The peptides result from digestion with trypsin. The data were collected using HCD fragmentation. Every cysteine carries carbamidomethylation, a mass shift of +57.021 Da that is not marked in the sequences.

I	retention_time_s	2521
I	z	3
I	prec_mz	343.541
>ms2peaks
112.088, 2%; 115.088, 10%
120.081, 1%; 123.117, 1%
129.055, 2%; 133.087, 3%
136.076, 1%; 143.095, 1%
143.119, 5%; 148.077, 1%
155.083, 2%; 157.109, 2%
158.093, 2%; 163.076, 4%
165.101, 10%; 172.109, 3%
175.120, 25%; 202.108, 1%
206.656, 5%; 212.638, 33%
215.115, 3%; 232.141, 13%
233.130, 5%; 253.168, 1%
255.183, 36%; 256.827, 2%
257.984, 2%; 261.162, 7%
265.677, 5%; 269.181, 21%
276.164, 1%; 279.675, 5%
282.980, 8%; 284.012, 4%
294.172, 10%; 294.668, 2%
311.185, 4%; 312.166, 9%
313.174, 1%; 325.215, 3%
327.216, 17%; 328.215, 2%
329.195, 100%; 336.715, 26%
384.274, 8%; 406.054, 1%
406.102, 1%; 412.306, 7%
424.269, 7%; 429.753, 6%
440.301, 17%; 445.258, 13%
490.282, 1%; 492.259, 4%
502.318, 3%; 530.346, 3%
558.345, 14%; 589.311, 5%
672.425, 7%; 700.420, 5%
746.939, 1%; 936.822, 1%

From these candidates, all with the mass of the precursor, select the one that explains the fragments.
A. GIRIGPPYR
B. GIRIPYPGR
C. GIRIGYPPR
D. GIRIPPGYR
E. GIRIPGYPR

B = GIRIPYPGR.

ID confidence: 0.99
Explained peaks: 112.09 immonium R-NH3; 136.08 immonium Y; 143.12 a2; 155.08 int(PG); 157.11 y1-H2O; 158.09 y1-NH3; 165.10 y3(2+); 175.12 y1; 215.12 y2-NH3; 232.14 y2; 269.18 b5(2+); 311.19 y3-H2O; 312.17 y3-NH3; 327.22 b3; 329.20 y3; 412.31 a4; 429.75 y7(2+); 440.30 b4; 492.26 y4; 589.31 y5; 672.43 a6; 700.42 b6